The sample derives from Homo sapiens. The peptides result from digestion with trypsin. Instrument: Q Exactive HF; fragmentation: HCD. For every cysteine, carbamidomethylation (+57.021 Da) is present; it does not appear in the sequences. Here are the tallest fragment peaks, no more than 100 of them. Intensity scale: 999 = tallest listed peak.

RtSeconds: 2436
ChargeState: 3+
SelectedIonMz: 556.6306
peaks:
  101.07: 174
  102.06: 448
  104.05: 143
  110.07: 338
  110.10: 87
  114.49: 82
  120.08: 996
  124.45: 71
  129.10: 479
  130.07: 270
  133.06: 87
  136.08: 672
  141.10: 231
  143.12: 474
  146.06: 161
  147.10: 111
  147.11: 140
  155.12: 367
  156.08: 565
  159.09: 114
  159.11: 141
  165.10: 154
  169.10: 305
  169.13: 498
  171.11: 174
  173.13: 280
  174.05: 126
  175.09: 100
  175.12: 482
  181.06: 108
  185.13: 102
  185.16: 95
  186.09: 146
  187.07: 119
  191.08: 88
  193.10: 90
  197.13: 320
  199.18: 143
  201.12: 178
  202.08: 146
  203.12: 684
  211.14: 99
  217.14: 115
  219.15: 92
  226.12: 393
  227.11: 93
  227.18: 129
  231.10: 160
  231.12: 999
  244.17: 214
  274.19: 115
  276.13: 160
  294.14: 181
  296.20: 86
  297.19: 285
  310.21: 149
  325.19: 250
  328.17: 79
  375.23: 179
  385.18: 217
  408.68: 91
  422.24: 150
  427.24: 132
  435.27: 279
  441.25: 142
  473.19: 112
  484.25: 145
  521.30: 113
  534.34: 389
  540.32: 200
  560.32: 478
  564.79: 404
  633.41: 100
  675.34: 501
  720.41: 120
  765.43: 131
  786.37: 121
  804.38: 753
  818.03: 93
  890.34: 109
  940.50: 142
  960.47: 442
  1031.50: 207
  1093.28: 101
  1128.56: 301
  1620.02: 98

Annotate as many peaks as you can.
imm. Q at 101.07, imm. E at 102.06, imm. M at 104.05, y1 at 175.12, a2 at 203.12, int(PAG) at 226.12, b2 at 231.12, y2 at 274.19, int(IPV) at 310.21, int(VPAG) at 325.19, y3 at 375.23, int(PVPAG) at 422.24, b4 at 441.25, b5 at 540.32, y5 at 560.32, y11++ at 564.79, y6 at 675.34, b8 at 765.43, y7-H2O at 786.37, y7 at 804.38, y9 at 960.47, y10 at 1031.50, y11 at 1128.56

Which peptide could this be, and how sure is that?
#1 VMIPVPAGVEDGQTVR: near certain

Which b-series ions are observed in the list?
b2, b4, b5 and b8.

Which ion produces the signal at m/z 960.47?
For m/z 960.47, the assignment is y9: the last 9 residues (GVEDGQTVR), charge 1+.